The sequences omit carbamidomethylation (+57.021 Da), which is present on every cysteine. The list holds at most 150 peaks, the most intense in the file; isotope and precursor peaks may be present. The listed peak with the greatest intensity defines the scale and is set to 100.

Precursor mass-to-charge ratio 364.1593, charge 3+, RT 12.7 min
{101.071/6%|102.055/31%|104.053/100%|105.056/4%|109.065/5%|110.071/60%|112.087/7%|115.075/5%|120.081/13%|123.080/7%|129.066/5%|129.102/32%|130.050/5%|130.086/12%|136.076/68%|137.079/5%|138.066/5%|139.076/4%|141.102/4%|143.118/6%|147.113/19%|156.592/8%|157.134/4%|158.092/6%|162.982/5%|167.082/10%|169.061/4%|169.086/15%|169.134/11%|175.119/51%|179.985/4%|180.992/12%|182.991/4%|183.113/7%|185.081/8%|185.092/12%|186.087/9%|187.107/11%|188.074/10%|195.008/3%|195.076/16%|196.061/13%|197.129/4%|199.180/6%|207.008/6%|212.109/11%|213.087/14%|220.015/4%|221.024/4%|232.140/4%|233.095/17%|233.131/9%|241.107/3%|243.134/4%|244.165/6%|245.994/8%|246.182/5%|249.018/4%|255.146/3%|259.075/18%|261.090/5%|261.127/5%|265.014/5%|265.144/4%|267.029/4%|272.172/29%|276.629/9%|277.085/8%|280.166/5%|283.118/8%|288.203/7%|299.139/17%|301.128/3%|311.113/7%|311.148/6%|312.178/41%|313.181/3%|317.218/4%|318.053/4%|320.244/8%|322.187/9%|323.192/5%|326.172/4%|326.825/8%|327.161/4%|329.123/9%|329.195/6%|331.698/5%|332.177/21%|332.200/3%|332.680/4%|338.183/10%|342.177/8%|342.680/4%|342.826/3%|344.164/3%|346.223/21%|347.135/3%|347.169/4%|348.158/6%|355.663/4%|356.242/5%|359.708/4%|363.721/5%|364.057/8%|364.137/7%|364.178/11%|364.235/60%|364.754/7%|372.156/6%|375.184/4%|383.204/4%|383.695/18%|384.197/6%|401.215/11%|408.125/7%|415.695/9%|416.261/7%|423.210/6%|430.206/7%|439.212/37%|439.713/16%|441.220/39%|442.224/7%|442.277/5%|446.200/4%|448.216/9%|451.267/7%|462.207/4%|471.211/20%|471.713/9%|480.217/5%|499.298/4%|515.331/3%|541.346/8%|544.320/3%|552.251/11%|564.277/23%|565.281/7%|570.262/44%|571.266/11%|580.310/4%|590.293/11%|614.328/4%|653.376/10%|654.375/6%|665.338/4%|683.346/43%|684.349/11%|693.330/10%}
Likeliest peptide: MEM[Oxidation]LEEHR - 85%; alternatively M[Oxidation]EMLEEHR - 10%
The fragments leave the site open.
Theoretical neutral mass: 1089.4583 Da
Share of listed intensity explained: 38%
Bond coverage: 7 of 7
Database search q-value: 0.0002
Observed mass: 1089.456 Da
Annotation, taking the likeliest candidate:
| m/z | ion |
|---|---|
| 175.119 | y1 |
| 312.178 | y2 |
| 156.592 | y2(2+) |
| 441.220 | y3 |
| 570.262 | y4 |
| 683.346 | y5 |
| 342.177 | y5(2+) |
| 415.695 | y6(2+) |
| 480.217 | y7(2+) |
| 261.090 | b2 |
| 408.125 | b3 |
| 158.092 | y1-NH3 |
| 423.210 | y3-H2O |
| 212.109 | y3-H2O(2+) |
| 552.251 | y4-H2O |
| 276.629 | y4-H2O(2+) |
| 665.338 | y5-H2O |
| 383.695 | y6-CH4SO(2+) |
| 448.216 | y7-CH4SO(2+) |
| 471.211 | y7-H2O(2+) |
| 233.095 | a2 |
| 342.826 | p-CH4SO(3+) |
| 102.055 | imm E |
| 104.053 | imm M |
| 110.071 | imm H |
| 112.087 | imm R-NH3 |
| 105.056 | imm M 13C |
| 313.181 | y2 13C |
| 342.680 | y5(2+) 13C |
| 384.197 | y6-CH4SO(2+) 13C |
| 442.224 | y3 13C |
| 471.713 | y7-H2O(2+) 13C |
| 571.266 | y4 13C |
| 684.349 | y5 13C |

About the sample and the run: Protein digestion was performed with trypsin. Acquisition: HCD on Orbitrap Exploris 480.